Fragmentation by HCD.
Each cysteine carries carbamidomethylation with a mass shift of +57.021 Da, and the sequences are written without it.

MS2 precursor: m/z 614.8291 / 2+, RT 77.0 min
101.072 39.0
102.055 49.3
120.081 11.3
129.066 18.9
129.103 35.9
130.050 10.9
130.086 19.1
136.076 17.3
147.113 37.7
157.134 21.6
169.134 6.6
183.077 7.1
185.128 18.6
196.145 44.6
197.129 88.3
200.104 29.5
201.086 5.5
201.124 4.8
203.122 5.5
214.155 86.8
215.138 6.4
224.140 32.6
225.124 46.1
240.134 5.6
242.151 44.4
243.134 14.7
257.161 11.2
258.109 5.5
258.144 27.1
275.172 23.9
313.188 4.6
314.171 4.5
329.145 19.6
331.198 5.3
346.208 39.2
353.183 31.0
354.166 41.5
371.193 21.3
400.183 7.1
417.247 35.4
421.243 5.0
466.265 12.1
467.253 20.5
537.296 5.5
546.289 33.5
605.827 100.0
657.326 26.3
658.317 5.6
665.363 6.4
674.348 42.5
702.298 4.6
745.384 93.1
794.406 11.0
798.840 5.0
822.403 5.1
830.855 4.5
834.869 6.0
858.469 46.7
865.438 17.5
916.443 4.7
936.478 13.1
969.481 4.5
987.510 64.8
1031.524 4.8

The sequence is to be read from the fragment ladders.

The uncharged mass of the precursor at m/z 614.8291 (2+) is 1227.644 Da.

We read the y series from the C-terminus, starting from water plus a proton (19.018):
y1 147.113: +128.095 = K
y2 275.172: +128.059 = Q
y3 346.208: +71.036 = A
y4 417.247: +71.039 = A
y5 546.289: +129.042 = E
y6 674.348: +128.059 = Q
y7 745.384: +71.036 = A
y8 858.469: +113.085 = L/I
y9 987.510: +129.041 = a mass that would fit E
Subtracting the last y ion from MH+: 241.14 = a gap that could be L/I + Q

b-ion series, N-terminus onward, starting at 1.007 (a proton):
b2 242.151: +241.144 = a gap that could be L/I + Q
b3 371.193: +129.042 = a mass that would fit E

Result: <gap 241.144><gap 129.042>LAQEAAQK, incomplete where a mass is shown. L is written for L/I.

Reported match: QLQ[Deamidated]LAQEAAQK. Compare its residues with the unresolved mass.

QL weighs 241.143, for the gap of 241.144.
Q[Deamidated] weighs 129.043, for the gap of 129.042.
Peptide mass: 1227.646 Da (calculated).

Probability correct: 99%
Matched peaks:
147.113,y1
275.172,y2
346.208,y3
417.247,y4
546.289,y5
674.348,y6
745.384,y7
858.469,y8
987.510,y9
242.151,b2
371.193,b3
129.103,y1-H2O
130.086,y1-NH3
257.161,y2-H2O
258.144,y2-NH3
657.326,y6-NH3
224.140,b2-H2O
225.124,b2-NH3
353.183,b3-H2O
354.166,b3-NH3
466.265,b4-H2O
467.253,b4-NH3
665.363,b6-H2O
794.406,b7-H2O
865.438,b8-H2O
936.478,b9-H2O
101.072,a1
214.155,a2
605.827,p-H2O(2+)
157.134,int LA-CO
183.077,int EA-H2O
185.128,int LA
200.104,int AQ
201.086,int EA
215.138,int LQ[Deamidated]-CO
243.134,int LQ[Deamidated]
258.109,int QE
313.188,int LAQ
314.171,int Q[Deamidated]LA
329.145,int AQE
400.183,int AQEA
102.055,imm(E)